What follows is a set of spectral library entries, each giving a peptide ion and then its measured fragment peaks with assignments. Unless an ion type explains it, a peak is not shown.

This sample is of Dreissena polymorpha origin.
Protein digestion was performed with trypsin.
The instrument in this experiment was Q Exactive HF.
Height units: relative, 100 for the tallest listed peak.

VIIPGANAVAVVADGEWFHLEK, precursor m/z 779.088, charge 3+
-----
* 185.165|100% "a2"
* 211.144|5% "internal-IP"
* 213.160|99% "b2"
* 226.118|9% "internal-PGA"
* 251.150|7% "internal-HL"
* 258.145|6% "y2-18"
* 276.153|11% "y2"
* 326.243|7% "b3"
* 340.160|21% "internal-PGAN"
* 356.193|5% "internal-ANAV"
* 389.239|9% "y3"
* 411.199|39% "internal-PGANA"
* 510.268|25% "internal-PGANAV"
* 526.300|24% "y4"
* 673.369|14% "y5"
* 859.442|12% "y6"
* 1045.511|25% "y8"
* 1160.537|41% "y9"
* 1213.567|7% "y10-18"
* 1231.573|37% "y10"
* 1330.641|30% "y11"
* 1429.713|12% "y12"
* 1500.753|24% "y13"
* 1599.832|7% "y14"
-----
Estimated probability: 99%

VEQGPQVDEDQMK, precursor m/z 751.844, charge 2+
-----
* 129.102|44% "y1-18"
* 130.086|20% "y1-17"
* 147.112|18% "y1"
* 186.088|11% "internal-QG"
* 201.123|96% "a2"
* 226.118|61% "internal-PQ"
* 229.117|35% "b2"
* 278.152|15% "y2"
* 283.140|42% "internal-QGP"
* 389.184|13% "y3-17"
* 493.240|13% "b5-18"
* 521.237|18% "y4"
* 545.244|32% "y9(2+)"
* 628.782|36% "y11-18(2+)"
* 629.275|12% "y11-17(2+)"
* 650.275|35% "y5"
* 765.308|100% "y6"
* 864.373|70% "y7"
* 975.417|15% "y8-17"
* 1089.489|61% "y9"
* 1146.508|96% "y10"
-----
Estimated probability: 99%